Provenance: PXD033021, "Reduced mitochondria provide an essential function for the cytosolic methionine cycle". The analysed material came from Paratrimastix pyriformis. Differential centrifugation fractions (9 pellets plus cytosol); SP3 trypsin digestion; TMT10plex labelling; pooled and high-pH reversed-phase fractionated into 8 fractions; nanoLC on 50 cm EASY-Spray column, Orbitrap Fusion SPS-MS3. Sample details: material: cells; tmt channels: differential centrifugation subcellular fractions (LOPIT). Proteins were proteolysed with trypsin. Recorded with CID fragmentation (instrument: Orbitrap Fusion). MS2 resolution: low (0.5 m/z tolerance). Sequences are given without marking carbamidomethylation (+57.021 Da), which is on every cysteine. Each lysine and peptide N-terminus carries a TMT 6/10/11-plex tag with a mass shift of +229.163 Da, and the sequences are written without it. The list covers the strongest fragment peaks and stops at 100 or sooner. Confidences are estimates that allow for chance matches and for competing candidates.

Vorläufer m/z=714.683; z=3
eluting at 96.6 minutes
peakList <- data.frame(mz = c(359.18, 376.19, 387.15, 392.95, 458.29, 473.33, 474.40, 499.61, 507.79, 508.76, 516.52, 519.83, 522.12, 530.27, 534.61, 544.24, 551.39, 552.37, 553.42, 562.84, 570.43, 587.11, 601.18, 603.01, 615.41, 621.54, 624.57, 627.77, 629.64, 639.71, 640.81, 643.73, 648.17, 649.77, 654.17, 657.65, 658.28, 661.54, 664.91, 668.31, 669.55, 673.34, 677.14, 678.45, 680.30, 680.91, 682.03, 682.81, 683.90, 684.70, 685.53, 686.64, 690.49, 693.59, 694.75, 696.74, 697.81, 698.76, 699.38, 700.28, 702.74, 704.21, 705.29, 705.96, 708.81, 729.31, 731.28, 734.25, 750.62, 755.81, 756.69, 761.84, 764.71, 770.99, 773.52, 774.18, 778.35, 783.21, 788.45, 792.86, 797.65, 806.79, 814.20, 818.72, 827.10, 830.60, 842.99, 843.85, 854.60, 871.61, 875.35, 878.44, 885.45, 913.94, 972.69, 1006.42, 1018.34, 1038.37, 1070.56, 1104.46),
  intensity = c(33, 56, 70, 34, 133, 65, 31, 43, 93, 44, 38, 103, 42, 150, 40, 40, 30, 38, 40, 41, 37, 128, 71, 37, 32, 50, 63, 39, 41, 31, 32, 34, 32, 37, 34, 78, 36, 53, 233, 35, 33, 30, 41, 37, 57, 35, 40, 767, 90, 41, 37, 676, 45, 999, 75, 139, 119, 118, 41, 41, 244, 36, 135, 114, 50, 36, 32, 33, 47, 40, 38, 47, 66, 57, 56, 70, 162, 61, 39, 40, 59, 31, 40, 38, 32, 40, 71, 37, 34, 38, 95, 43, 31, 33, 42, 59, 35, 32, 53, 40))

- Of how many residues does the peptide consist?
  It has 17 residues.

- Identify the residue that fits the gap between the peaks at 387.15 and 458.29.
  The residue matching the gap of 71.14 is alanine (A), residue mass 71.04.

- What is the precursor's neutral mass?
  2141.027 Da, obtained as 3 × (m/z − 1.00728).

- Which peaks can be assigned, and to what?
  y3+ +PDR 387.15
y4+ +A 458.29
b1+ +E 359.18
b10++ 664.91
y5+ or b3+ 587.11
y6+ or b4+ 686.64
y14++ or b12++ 778.35

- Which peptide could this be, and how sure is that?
    ELDVGDCPNVQVEAPDR, probability 0.99

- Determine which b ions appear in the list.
  b1 and b10.

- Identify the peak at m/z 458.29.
  The signal at m/z 458.29 is annotated y4+: the last 4 residues (APDR), charge 1+.

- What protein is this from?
  Leucine Rich Repeat family protein (PAPYR_1764, A0ABQ8URA6), residues 396 to 412.